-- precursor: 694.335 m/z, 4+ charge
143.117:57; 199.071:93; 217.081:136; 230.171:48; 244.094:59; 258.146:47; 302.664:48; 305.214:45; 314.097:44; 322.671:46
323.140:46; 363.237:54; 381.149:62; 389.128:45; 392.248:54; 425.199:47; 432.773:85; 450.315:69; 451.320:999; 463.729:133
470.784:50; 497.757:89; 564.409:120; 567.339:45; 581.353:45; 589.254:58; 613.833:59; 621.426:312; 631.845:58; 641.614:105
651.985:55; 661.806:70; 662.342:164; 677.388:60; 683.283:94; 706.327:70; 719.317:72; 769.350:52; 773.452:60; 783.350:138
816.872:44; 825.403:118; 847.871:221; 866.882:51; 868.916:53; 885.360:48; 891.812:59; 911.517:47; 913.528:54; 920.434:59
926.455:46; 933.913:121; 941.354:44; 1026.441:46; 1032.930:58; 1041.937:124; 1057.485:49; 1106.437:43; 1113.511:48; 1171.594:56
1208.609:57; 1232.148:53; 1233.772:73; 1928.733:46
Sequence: [+304.2071]-DQGGYTMHQDQEGDTDAGLK[+304.2071], 0.99
Cleavages seen: 12 of 19; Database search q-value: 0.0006; Measured neutral mass: 2773.311 Da
Peak labels: 451.320 -> y1, 564.409 -> y2, 621.426 -> y3, 662.342 -> b4, 825.403 -> b5, 926.455 -> b6, 1057.485 -> b7, 661.806 -> b9++, 719.317 -> b10++, 783.350 -> b11++, 847.871 -> b12++, 1041.937 -> b16++, 1032.930 -> b16-H2O++, 392.248 -> a1, 199.071 -> DT-H2O internal, 217.081 -> DT internal, 244.094 -> QD internal, 381.149 -> HQD internal, 389.128 -> GDTD internal, 305.214 -> tag ion

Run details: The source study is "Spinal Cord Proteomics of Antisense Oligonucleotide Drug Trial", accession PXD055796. Taxon: Homo sapiens. The sample: run type: fraction series; material: spinal cord tissue; extract: high-pH reversed-phase peptide fraction; fraction: 43. Proteolysis: trypsin. The peptide ions were fragmented by HCD; the mass spectrometer was Orbitrap Astral.